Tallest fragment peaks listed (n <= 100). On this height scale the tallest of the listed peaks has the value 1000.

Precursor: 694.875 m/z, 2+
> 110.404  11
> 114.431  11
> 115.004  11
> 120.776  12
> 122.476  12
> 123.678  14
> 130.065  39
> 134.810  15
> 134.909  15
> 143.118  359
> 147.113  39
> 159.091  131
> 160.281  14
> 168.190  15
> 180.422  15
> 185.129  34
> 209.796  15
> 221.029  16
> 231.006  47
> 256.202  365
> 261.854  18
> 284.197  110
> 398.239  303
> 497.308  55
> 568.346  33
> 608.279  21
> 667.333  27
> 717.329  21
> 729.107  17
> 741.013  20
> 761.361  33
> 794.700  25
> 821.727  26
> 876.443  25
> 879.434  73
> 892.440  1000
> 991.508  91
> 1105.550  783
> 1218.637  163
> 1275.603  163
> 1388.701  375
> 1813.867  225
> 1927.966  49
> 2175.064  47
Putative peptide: (cam)-ILNVPQDLYEK (good, 85%)
Modified residues: carbamidomethylation on the N-terminus | Molecular formula: C63H101N15O20 | Monoisotopic mass: 1387.7347 Da | Share of listed intensity explained: 67% | From protein: Acetyl-CoA carboxylase 1 (Acaca, Q5SWU9) | Position in protein: 277-287 | Protein's organism: Mus musculus | Neutral mass: 1387.735 Da
Assignments: 143.118 a1; 147.113 y1; 256.202 a2; 284.197 b2; 398.239 b3; 497.308 b4; 667.333 y5; 892.440 y7; 991.508 y8; 1105.550 y9; 1218.637 y10

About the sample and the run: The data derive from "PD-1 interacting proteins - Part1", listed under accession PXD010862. The sample derives from Mus musculus. Conditions of this sample: material: CD4+ effector T cells; extract: Strep-Tactin affinity purification of PD-1 complexes. The peptides result from digestion with trypsin. The mass spectrometer used for acquisition was Orbitrap Fusion Lumos. Multiply charged fragments may be listed at their singly charged m/z, since the data were charge-deconvoluted.